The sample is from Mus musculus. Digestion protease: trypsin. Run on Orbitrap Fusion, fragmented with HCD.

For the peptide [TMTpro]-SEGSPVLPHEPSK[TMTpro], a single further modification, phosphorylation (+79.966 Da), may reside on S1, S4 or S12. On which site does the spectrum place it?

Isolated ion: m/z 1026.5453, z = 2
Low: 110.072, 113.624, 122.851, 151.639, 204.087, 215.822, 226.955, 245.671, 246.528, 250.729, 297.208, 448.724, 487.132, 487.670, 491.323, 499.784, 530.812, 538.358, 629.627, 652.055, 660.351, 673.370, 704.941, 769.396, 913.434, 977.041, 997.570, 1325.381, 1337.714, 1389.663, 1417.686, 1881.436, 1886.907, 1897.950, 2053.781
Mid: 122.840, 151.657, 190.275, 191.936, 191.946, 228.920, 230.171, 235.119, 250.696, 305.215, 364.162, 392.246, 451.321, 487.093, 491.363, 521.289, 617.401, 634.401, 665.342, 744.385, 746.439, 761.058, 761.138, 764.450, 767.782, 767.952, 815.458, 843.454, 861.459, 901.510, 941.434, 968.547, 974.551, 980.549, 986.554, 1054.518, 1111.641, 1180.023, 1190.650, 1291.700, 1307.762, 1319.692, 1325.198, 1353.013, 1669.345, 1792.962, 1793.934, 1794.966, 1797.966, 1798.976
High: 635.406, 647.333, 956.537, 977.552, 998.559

ion(s): b1 at 392.246 and b2 at 521.289 | fits: S4 | does not fit: S1. The ion evidence from y3 at 635.406, y6 at 998.559 and y9 at 1307.762 matches a modified S4 and not a modification on S12. The modification lies on S4, hence [TMTpro]-SEGS[Phospho]PVLPHEPSK[TMTpro].

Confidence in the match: almost certain
Annotation:
110.072  imm. H
235.119  internal PH
305.215  whole tag
364.162  internal PHE
392.246  b1
451.321  y1
499.784  y6++
521.289  b2
538.358  y2
617.401  y3-H2O
635.406  y3
647.333  b4-H3PO4
660.351  b10-H3PO4++
673.370  internal PVLPHE
744.385  b5-H3PO4
746.439  y4-H2O
764.450  y4
843.454  b6-H3PO4
901.510  y5
913.434  a6
941.434  b6
956.537  b7-H3PO4
977.552  parent-H3PO4++
980.549  y6-H2O
998.559  y6
1054.518  b7
1111.641  y7
1190.650  b9-H3PO4
1307.762  y9
1319.692  b10-H3PO4
1417.686  b10